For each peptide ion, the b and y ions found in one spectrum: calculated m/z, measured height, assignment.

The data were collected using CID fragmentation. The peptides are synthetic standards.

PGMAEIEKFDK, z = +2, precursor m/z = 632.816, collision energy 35
262.140[19] (y2); 286.122[38] (b3); 357.159[33] (b4); 390.219[5] (y6(2+)); 409.208[45] (y3); 428.715[2] (b8(2+)); 454.740[3] (y7(2+)); 486.202[58] (b5); 490.258[12] (y8(2+)); 502.250[10] (b9(2+))
537.303[56] (y4); 555.779[65] (y9(2+)); 559.763[45] (b10(2+)); 584.289[100] (y10(2+)); 599.286[39] (b6); 666.346[61] (y5); 728.328[47] (b7); 779.430[99] (y6); 856.423[42] (b8); 908.472[82] (y7)
979.509[93] (y8); 1003.492[23] (b9); 1110.550[28] (y9); 1118.519[88] (b10); 1167.571[30] (y10)

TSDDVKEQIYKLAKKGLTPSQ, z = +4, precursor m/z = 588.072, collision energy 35
189.087[3] (b2); 234.108[1] (y2); 286.840[1] (y8(3+)); 304.114[1] (b3); 331.161[5] (y3); 348.213[1] (y10(3+)); 388.177[1] (b7(2+)); 390.912[1] (y11(3+)); 419.141[3] (b4); 429.756[1] (y8(2+))
432.209[2] (y4); 436.554[1] (b11(3+)); 445.266[1] (y12(3+)); 452.206[1] (b8(2+)); 465.274[1] (y9(2+)); 482.961[1] (y13(3+)); 508.748[1] (b9(2+)); 518.209[1] (b5); 525.647[3] (y14(3+)); 540.626[1] (b14(3+))
545.293[1] (y5); 568.661[16] (y15(3+)); 583.324[1] (b15(3+)); 602.314[1] (y6); 602.332[1] (b16(3+)); 611.359[4] (y16(3+)); 640.026[7] (b17(3+)); 646.304[1] (b6); 654.328[1] (b11(2+)); 673.709[32] (b18(3+))
706.060[7] (b19(3+)); 710.870[3] (b12(2+)); 735.070[100] (b20(3+)); 746.388[1] (b13(2+)); 750.078[34] (y20(3+)); 775.347[1] (b7); 787.967[1] (y14(2+)); 810.436[2] (b14(2+)); 852.488[2] (y15(2+)); 858.504[1] (y8)
874.483[1] (b15(2+)); 903.405[1] (b8); 916.536[3] (y16(2+)); 929.541[1] (y9); 966.070[1] (y17(2+)); 1010.060[1] (b18(2+)); 1016.490[1] (b9); 1023.583[1] (y18(2+)); 1042.625[1] (y10); 1058.586[1] (b19(2+))
1102.102[1] (b20(2+)); 1170.720[1] (y11); 1179.553[1] (b10); 1307.648[1] (b11); 1420.732[1] (b12)

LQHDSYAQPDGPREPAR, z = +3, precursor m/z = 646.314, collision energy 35
190.108[1] (b3(2+)); 242.150[7] (b2); 246.156[1] (y2); 291.138[1] (b5(2+)); 314.680[1] (y5(2+)); 343.209[10] (y3); 363.206[1] (y6(2+)); 372.669[1] (b6(2+)); 379.209[9] (b3); 391.717[100] (y7(2+))
408.188[1] (b7(2+)); 449.230[1] (y8(2+)); 472.217[3] (b8(2+)); 472.251[3] (y4); 494.236[8] (b4); 497.757[12] (y9(2+)); 561.786[9] (y10(2+)); 581.268[6] (b5); 597.305[33] (y11(2+)); 606.768[3] (b11(2+))
628.353[21] (y5); 655.294[1] (b12(2+)); 678.836[24] (y12(2+)); 722.352[76] (y13(2+)); 725.405[1] (y6); 744.331[6] (b6); 782.427[12] (y7); 797.866[11] (b14(2+)); 815.368[5] (b7); 846.392[1] (b15(2+))
881.911[5] (b16(2+)); 897.454[1] (y8); 912.425[2] (y16(2+)); 943.427[10] (b8); 994.506[1] (y9); 1040.480[1] (b9); 1122.565[1] (y10); 1155.506[18] (b10); 1356.666[1] (y12)

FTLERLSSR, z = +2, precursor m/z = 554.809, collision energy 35
175.119[23] (y1); 249.123[16] (b2); 262.151[8] (y2); 309.688[100] (y5(2+)); 324.179[1] (b5(2+)); 349.183[26] (y3); 362.207[1] (b3); 374.209[11] (y6(2+)); 424.237[1] (b7(2+)); 430.751[21] (y7(2+))
462.267[56] (y4); 481.275[22] (y8(2+)); 491.250[6] (b4); 618.368[7] (y5); 647.351[24] (b5); 747.411[3] (y6); 760.435[14] (b6); 847.467[12] (b7); 860.495[4] (y7); 934.499[35] (b8)
961.543[1] (y8)

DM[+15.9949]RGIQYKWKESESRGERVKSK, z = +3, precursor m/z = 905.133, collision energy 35
263.070[1] (b2); 295.142[1] (b5(2+)); 309.208[1] (y5(2+)); 359.171[1] (b6(2+)); 362.240[1] (y3); 373.730[1] (y6(2+)); 419.171[1] (b3); 461.308[2] (y4); 476.192[1] (b4); 504.750[1] (b8(2+))
523.807[15] (y9(2+)); 588.328[2] (y10(2+)); 589.276[1] (b5); 617.409[6] (y5); 631.844[12] (y11(2+)); 661.837[1] (b10(2+)); 696.365[4] (y12(2+)); 726.359[4] (b11(2+)); 746.452[4] (y6); 760.413[3] (y13(2+))
769.875[1] (b12(2+)); 834.396[5] (b13(2+)); 853.453[4] (y14(2+)); 877.912[100] (b14(2+)); 880.398[4] (b7); 917.500[2] (y15(2+)); 955.963[2] (b15(2+)); 959.574[2] (y8); 984.473[2] (b16(2+)); 999.032[1] (y16(2+))
1008.493[3] (b8); 1046.607[4] (y9); 1048.995[7] (b17(2+)); 1119.603[1] (y18(2+)); 1127.045[1] (b18(2+)); 1148.114[11] (y19(2+)); 1175.649[3] (y10); 1176.579[1] (b19(2+)); 1194.572[1] (b9); 1240.627[2] (b20(2+))
1262.681[1] (y11); 1322.667[1] (b10); 1451.710[2] (b11); 1538.742[1] (b12); 1667.785[1] (b13)

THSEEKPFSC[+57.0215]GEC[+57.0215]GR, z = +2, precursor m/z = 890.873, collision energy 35
326.146[3] (b3); 392.171[5] (y3); 405.193[1] (b7(2+)); 455.188[5] (b4); 521.214[1] (y4); 522.243[1] (b9(2+)); 535.213[1] (y9(2+)); 578.235[4] (y5); 584.231[20] (b5); 599.261[1] (y10(2+))
602.259[1] (b10(2+)); 630.769[1] (b11(2+)); 663.782[2] (y11(2+)); 695.291[2] (b12(2+)); 712.326[20] (b6); 728.303[2] (y12(2+)); 738.266[6] (y6); 771.819[25] (y13(2+)); 775.306[1] (b13(2+)); 809.379[1] (b7)
825.298[9] (y7); 956.447[5] (b8); 972.366[3] (y8); 1043.479[2] (b9); 1069.419[100] (y9); 1197.514[18] (y10); 1203.510[2] (b10); 1260.531[1] (b11); 1326.557[8] (y11); 1389.574[4] (b12)
1455.599[6] (y12); 1542.631[9] (y13); 1549.605[1] (b13); 1606.626[1] (b14)

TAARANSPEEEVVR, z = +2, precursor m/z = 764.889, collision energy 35
244.129[3] (b3); 274.187[6] (y2); 336.675[1] (b7(2+)); 373.256[49] (y3); 385.201[1] (b8(2+)); 400.230[30] (b4); 429.222[3] (y7(2+)); 449.723[2] (b9(2+)); 471.267[9] (b5); 472.738[3] (y8(2+))
502.298[78] (y4); 514.244[9] (b10(2+)); 565.278[2] (y10(2+)); 578.765[22] (b11(2+)); 585.310[29] (b6); 628.299[12] (b12(2+)); 631.341[92] (y5); 643.328[17] (y11(2+)); 672.342[38] (b7); 677.833[3] (b13(2+))
678.847[11] (y12(2+)); 714.365[17] (y13(2+)); 760.384[1] (y6); 769.395[2] (b8); 857.436[100] (y7); 898.438[89] (b9); 944.468[60] (y8); 1027.480[73] (b10); 1058.511[55] (y9); 1129.548[95] (y10)
1156.523[85] (b11); 1255.591[37] (b12); 1285.650[1] (y11); 1354.660[58] (b13); 1356.687[2] (y12)

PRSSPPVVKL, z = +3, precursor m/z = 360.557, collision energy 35
127.584[1] (b2(2+)); 132.102[3] (y1); 171.100[1] (b3(2+)); 180.136[1] (y3(2+)); 214.616[6] (b4(2+)); 254.161[77] (b2); 260.197[7] (y2); 263.143[90] (b5(2+)); 278.197[12] (y5(2+)); 311.669[100] (b6(2+))
326.723[73] (y6(2+)); 341.193[3] (b3); 359.265[1] (y3); 361.203[1] (b7(2+)); 370.239[1] (y7(2+)); 413.755[1] (y8(2+)); 428.225[46] (b4); 458.334[51] (y4); 491.806[1] (y9(2+)); 525.278[4] (b5)
555.386[84] (y5); 622.331[1] (b6); 652.439[3] (y6); 721.399[1] (b7); 739.471[1] (y7); 820.468[1] (b8)

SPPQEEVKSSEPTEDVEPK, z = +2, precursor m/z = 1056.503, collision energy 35
373.208[2] (y3); 410.203[2] (b4); 472.277[13] (y4); 522.248[2] (y9(2+)); 535.262[1] (b10(2+)); 539.246[5] (b5); 587.304[8] (y5); 648.309[1] (b12(2+)); 668.289[8] (b6); 673.328[1] (y12(2+))
716.346[3] (y6); 722.862[1] (y13(2+)); 763.354[2] (b14(2+)); 767.357[33] (b7); 787.383[1] (y14(2+)); 817.394[1] (y7); 820.868[3] (b15(2+)); 851.905[1] (y15(2+)); 870.402[2] (b16(2+)); 895.452[13] (b8)
914.447[49] (y8); 934.923[14] (b17(2+)); 964.460[100] (y17(2+)); 982.484[10] (b9); 983.450[17] (b18(2+)); 1012.987[12] (y18(2+)); 1043.489[5] (y9); 1069.516[3] (b10); 1130.521[22] (y10); 1198.559[34] (b11)
1217.553[54] (y11); 1295.611[1] (b12); 1345.648[30] (y12); 1396.659[3] (b13); 1444.717[15] (y13); 1525.702[7] (b14); 1573.759[6] (y14); 1640.729[15] (b15); 1702.802[2] (y15); 1739.797[7] (b16)
1830.860[5] (y16); 1868.840[26] (b17); 1927.913[6] (y17)

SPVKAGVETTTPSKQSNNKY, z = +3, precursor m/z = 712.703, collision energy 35
242.150[1] (b5(2+)); 284.160[11] (b3); 310.176[5] (y2); 313.151[3] (y5(2+)); 320.195[1] (b7(2+)); 377.180[1] (y6(2+)); 412.255[12] (b4); 424.219[6] (y3); 435.240[8] (b9(2+)); 441.227[4] (y7(2+))
483.293[11] (b5); 484.743[6] (y8(2+)); 485.764[7] (b10(2+)); 533.270[46] (y9(2+)); 536.288[5] (b11(2+)); 538.262[3] (y4); 540.314[4] (b6); 583.794[14] (y10(2+)); 584.814[4] (b12(2+)); 625.294[13] (y5)
634.318[15] (y11(2+)); 639.382[10] (b7); 684.841[23] (y12(2+)); 692.378[17] (b14(2+)); 749.363[8] (y13(2+)); 753.353[7] (y6); 756.407[10] (b15(2+)); 768.425[16] (b8); 798.897[7] (y14(2+)); 799.923[8] (b16(2+))
827.408[48] (y15(2+)); 856.944[16] (b17(2+)); 862.926[100] (y16(2+)); 869.473[15] (b9); 881.448[4] (y7); 913.966[33] (b18(2+)); 926.974[93] (y17(2+)); 968.480[12] (y8); 970.520[12] (b10); 976.508[24] (y18(2+))
978.013[16] (b19(2+)); 1065.532[55] (y9); 1071.568[26] (b11); 1166.580[6] (y10); 1168.621[1] (b12); 1255.653[1] (b13); 1267.628[2] (y11); 1368.675[1] (y12); 1497.718[1] (y13)